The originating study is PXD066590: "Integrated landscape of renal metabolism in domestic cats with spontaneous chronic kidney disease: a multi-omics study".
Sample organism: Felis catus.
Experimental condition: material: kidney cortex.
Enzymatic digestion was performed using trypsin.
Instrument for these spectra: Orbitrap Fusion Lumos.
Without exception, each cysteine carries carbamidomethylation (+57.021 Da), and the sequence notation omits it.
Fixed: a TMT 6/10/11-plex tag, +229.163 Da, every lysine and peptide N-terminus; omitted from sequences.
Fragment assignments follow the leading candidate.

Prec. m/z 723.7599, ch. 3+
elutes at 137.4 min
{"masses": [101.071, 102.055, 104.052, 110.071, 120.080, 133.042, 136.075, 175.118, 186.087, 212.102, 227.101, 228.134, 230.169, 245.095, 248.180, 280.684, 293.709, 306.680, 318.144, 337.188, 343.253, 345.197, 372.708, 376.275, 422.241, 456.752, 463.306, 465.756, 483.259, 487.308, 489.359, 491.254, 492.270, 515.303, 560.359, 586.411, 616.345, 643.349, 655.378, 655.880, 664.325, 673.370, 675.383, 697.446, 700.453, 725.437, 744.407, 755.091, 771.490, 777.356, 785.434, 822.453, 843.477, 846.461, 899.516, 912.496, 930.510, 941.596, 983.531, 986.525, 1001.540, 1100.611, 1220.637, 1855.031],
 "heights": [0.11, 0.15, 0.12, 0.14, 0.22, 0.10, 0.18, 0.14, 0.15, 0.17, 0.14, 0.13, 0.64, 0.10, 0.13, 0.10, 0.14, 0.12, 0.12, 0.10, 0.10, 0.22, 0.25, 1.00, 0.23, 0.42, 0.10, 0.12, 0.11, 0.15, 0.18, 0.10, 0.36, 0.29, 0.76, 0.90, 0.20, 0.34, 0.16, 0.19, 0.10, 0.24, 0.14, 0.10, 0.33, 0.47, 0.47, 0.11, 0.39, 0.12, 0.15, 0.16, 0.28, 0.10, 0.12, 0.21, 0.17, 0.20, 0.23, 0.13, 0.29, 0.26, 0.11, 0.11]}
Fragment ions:
y1 +K	376.28
y2 +I	489.36
y3 +P	586.41
y3 2+	293.71
y4 +N	700.45
y5 +A	771.49
y7 +GI	941.60
b1 +D	345.20
b4 +LSA	616.35
b5 +G	673.37
b6 +A	744.41
b7 +V	843.48
b8 +S	930.51
b9 +A	1001.54
b10 +V	1100.61
b8-H2O	912.50
b9-H2O	983.53
internal QG	186.09
internal NP	212.10
internal VQ	228.13
immonium Q	101.07
cleaved tag	230.17
Top hit: DLSAGAVSAVQGIANPIK, probability 0.99
Chemical formula: C90[13C]8H167N23[15N]2O29 | Theoretical neutral mass: 2168.2571 Da | Share of listed intensity explained: 48% | Bond coverage: 14 of 17 | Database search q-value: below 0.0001 | Protein match: Isoaspartyl peptidase/L-asparaginase (ASRGL1, A0ABI8ARW8) | Position in protein: 261-278 | Taxon: Felis catus | Observed mass: 2168.258 Da